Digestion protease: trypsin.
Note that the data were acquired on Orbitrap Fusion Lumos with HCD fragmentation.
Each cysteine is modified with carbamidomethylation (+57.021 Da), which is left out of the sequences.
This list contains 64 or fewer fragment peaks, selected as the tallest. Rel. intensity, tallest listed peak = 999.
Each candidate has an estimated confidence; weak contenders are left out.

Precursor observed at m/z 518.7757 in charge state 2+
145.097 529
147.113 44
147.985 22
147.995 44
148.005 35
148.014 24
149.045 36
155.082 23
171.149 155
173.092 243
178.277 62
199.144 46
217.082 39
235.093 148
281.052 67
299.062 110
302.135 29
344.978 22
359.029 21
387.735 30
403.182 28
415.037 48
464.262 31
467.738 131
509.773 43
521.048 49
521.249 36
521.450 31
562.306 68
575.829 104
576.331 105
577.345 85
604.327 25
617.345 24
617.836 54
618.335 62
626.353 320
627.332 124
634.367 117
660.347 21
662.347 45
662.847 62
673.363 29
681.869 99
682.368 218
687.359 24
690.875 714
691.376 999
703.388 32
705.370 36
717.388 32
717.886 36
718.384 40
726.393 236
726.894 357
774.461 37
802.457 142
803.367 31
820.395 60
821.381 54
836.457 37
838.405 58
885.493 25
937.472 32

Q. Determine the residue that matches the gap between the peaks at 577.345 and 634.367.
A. With a residue mass of 57.021, glycine (G) matches the gap of 57.022.

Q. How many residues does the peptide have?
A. Residues: 10.

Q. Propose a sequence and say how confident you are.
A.
#1 VVQHLGPATD - firm, 99%

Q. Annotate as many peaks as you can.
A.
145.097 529 unassigned
147.113 44 unassigned
147.985 22 unassigned
147.995 44 unassigned
148.005 35 unassigned
148.014 24 unassigned
149.045 36 unassigned
155.082 23 unassigned
171.149 155 a2
173.092 243 unassigned
178.277 62 unassigned
199.144 46 b2
217.082 39 y2-H2O
235.093 148 y2
281.052 67 unassigned
299.062 110 unassigned
302.135 29 unassigned
344.978 22 unassigned
359.029 21 unassigned
387.735 30 unassigned
403.182 28 y4
415.037 48 unassigned
464.262 31 b4
467.738 131 unassigned
509.773 43 precursor-H2O^2
521.048 49 unassigned
521.249 36 unassigned
521.450 31 unassigned
562.306 68 unassigned
575.829 104 unassigned
576.331 105 unassigned
577.345 85 b5
604.327 25 unassigned
617.345 24 b6-NH3
617.836 54 unassigned
618.335 62 unassigned
626.353 320 unassigned
627.332 124 unassigned
634.367 117 b6
660.347 21 unassigned
662.347 45 unassigned
662.847 62 unassigned
673.363 29 unassigned
681.869 99 unassigned
682.368 218 unassigned
687.359 24 unassigned
690.875 714 unassigned
691.376 999 unassigned
703.388 32 unassigned
705.370 36 unassigned
717.388 32 unassigned
717.886 36 unassigned
718.384 40 unassigned
726.393 236 unassigned
726.894 357 unassigned
774.461 37 a8
802.457 142 b8
803.367 31 unassigned
820.395 60 y8-H2O
821.381 54 y8-NH3
836.457 37 unassigned
838.405 58 y8
885.493 25 b9-H2O
937.472 32 y9